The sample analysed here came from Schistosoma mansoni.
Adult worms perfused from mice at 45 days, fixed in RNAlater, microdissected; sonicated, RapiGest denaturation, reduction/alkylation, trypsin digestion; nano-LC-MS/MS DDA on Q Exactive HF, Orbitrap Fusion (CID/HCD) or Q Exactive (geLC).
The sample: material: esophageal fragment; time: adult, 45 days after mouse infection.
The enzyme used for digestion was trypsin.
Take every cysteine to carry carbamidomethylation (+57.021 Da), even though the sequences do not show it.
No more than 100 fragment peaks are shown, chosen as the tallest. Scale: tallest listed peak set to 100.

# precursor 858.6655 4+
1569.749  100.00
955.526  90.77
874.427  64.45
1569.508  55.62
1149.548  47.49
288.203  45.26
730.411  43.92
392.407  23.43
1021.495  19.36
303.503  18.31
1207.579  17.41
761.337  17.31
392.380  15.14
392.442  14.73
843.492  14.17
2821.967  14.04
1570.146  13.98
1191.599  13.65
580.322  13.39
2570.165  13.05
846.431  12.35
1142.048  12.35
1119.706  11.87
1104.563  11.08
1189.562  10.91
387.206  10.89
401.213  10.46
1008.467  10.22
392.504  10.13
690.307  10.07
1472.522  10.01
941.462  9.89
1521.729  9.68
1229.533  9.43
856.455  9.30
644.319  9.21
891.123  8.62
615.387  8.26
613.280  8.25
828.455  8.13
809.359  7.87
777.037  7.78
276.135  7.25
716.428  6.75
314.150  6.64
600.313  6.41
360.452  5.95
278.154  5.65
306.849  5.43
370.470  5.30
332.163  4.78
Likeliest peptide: FRCPEALFQPSFLGMESAGVHETTFNSIMK
Match confidence: fairly confident, 90%
Molecular formula: C153H231N39O45S3; Calculated mass: 3430.6148 Da; Error: +5.3 ppm; Bonds covered: 9 of 29; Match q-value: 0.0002; Neutral mass: 3430.633 Da; Order not shown by the fragments: F1-E5, P10-E16, S17-V20, H21-E22, T23-I28, M29-K30
Fragment ions: 874.43 b(7), 1149.55 b(9), 1021.50 b(8), 1207.58 y(10), 761.34 b(6), 846.43 a(7), 1142.05 y(21)++, 1189.56 y(10)-H2O, 690.31 b(5), 941.46 y(8), 1521.73 y(14), 314.15 int(PSF-H2O), 278.15 y(2), 332.16 int(PSF)